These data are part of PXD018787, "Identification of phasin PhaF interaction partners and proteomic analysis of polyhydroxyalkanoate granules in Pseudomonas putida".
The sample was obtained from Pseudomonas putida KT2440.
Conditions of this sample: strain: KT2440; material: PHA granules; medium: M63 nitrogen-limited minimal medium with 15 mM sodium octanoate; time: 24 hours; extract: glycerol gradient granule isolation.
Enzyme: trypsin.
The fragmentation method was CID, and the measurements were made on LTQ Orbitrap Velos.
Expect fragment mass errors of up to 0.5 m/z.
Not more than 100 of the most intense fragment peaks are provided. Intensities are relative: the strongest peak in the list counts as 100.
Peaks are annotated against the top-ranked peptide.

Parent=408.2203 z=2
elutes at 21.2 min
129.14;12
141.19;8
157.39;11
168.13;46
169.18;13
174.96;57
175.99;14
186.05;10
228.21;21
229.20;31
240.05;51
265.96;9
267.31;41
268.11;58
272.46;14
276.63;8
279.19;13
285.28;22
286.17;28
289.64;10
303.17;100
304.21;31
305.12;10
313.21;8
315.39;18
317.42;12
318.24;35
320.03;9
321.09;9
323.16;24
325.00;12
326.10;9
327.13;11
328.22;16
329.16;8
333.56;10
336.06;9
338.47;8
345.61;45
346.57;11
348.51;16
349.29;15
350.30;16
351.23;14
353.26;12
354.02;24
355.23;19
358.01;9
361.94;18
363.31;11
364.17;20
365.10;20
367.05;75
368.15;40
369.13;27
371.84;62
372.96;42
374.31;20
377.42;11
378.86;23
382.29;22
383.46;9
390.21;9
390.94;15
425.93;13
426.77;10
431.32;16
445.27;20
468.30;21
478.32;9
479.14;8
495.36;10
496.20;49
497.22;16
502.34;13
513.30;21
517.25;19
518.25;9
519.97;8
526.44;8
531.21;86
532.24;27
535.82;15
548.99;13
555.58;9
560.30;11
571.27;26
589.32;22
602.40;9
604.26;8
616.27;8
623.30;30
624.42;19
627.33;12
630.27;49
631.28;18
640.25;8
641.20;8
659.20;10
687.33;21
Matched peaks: y1 +R (174.96); y2 +Q (303.17); y4 +EV (531.21); y5 +V (630.27); y6 +G (687.33); b2 +QG (186.05); b3-NH3 (268.11); b5 or y4-H2O (513.30); y4+i (532.24); y5+i (631.28)
ID: QGVEVQR
ID confidence: strong
Formula: C33H58N12O12; Precursor mass error: -4.5 ppm; Explained intensity: 21%; Bonds covered: 5 of 6; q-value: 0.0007; Protein match: Glycosyl transferase, group 1 family protein (PP_3139, Q88I62); Measured neutral mass: 814.426 Da; Residues the ladder does not order: E4-V5